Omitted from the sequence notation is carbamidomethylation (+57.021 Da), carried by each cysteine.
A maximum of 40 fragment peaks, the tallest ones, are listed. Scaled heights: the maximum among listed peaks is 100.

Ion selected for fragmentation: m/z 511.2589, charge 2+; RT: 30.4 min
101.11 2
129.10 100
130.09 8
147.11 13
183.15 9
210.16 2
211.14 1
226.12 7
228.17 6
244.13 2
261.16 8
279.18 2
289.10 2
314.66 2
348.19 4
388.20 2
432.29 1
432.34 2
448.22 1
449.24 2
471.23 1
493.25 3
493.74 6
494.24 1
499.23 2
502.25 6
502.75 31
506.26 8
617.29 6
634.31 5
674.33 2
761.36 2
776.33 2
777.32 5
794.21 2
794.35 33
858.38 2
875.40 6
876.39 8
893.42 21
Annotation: y1 +K 147.11; y2 +N 261.16; y3 +S 348.19; y4 +T 449.24; y5 +G 506.26; y6 +Q 634.31; y7 +C 794.35; y8 +V 893.42; b2 +KV 228.17; b3 +C 388.20; b6 +QGT 674.33; b7 +S 761.36; b8 +N 875.40; y1-H2O 129.10; y1-NH3 130.09; y2-NH3 244.13; y6-NH3 617.29; y7-H2O 776.33; y7-NH3 777.32; y8-NH3 876.39; b2-H2O 210.16; b2-NH3 211.14; b4-NH3 499.23; b8-NH3 858.38; a1 101.11; precursor-H2O(2+) 502.25; precursor-NH3(2+) 502.75; internal-CQ 289.10
Assignment: KVCQGTSNK
Confidence: 0.99
Calculated mass: 1020.5022 Da; Mass error: +1.0 ppm; Intensity explained: 88%; From protein: Epidermal growth factor receptor (EGFR, P00533); Organism: Homo sapiens; Order not shown by the fragments: none

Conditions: The sample derives from Homo sapiens. Digestion was done with trypsin. The peptide ions were fragmented by HCD.